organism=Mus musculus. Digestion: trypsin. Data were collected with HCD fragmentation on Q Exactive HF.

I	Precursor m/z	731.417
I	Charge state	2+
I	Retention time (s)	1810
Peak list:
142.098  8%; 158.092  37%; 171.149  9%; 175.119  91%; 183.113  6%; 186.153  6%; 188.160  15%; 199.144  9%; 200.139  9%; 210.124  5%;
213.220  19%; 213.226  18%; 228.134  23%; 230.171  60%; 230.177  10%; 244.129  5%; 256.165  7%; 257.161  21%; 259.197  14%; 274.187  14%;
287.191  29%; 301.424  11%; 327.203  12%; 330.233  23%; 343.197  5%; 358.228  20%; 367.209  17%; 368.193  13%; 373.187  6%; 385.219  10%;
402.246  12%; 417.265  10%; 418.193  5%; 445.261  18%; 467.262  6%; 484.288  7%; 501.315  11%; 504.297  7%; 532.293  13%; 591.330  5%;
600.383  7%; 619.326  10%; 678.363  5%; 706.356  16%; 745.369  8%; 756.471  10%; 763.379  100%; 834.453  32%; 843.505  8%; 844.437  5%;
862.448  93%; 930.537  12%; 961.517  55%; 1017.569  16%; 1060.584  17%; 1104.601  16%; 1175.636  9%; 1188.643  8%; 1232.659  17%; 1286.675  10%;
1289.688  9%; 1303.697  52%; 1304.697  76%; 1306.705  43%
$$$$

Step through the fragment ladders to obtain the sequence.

Precursor record: m/z 731.417 | charge 2+ | neutral mass 1460.819 Da.

y series, C-terminal end first, starting from the mass of water plus a proton (19.018):
y1 175.119: +156.101 = R
y2 274.187: +99.068 = V
y3 402.246: +128.059 = Q
y4 501.315: +99.069 = V
y5 600.383: +99.068 = V
y 756.471: +156.088 = a gap that fits R, or G + V (order open)
y 843.505: +87.034 = S
y 930.537: +87.032 = S
y 1017.569: +87.032 = S
y 1104.601: +87.032 = S
y 1175.636: +71.035 = A
Whole peptide (MH+) minus the last y ion: 286.19 = G with the terminal +229.16

b series (read from the N-terminus; start 1.007, a proton):
b1 287.191: +286.184 = G with the terminal +229.16
b2 358.228: +71.037 = A
b3 445.261: +87.033 = S
b4 532.293: +87.032 = S
b5 619.326: +87.033 = S
b6 706.356: +87.030 = S
b7 763.379: +57.023 = G
b8 862.448: +99.069 = V
b9 961.517: +99.069 = V
b10 1060.584: +99.067 = V
b11 1188.643: +128.059 = Q
From the last b ion to the whole peptide (MH+ - H2O): 255.17 = a gap that fits R + V (order open)

Match: (tmt)-GASSSSGVVVQVR, calculated mass 1460.815 Da.

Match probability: 0.99
Interpreted peaks: 158.092 (y1-NH3+); 171.149 (VV-CO internal); 175.119 (y1+); 199.144 (VV internal); 200.139 (VQ-CO internal); 228.134 (VQ internal); 230.171 (intact tag); 244.129 (SGV internal); 256.165 (GVV internal); 257.161 (y2-NH3+); 259.197 (a1+); 274.187 (y2+); 287.191 (b1+); 327.203 (VVQ internal); 330.233 (a2+); 343.197 (SGVV internal); 358.228 (b2+); 385.219 (y3-NH3+); 402.246 (y3+); 417.265 (a3+); 445.261 (b3+); 484.288 (y4-NH3+); 501.315 (y4+); 504.297 (a4+); 532.293 (b4+); 591.330 (a5+); 600.383 (y5+); 619.326 (b5+); 678.363 (a6+); 706.356 (b6+); 745.369 (b7-H2O+); 756.471 (y7+); 763.379 (b7+); 834.453 (a8+); 843.505 (y8+); 844.437 (b8-H2O+); 862.448 (b8+); 930.537 (y9+); 961.517 (b9+); 1017.569 (y10+); 1060.584 (b10+); 1104.601 (y11+); 1175.636 (y12+); 1188.643 (b11+)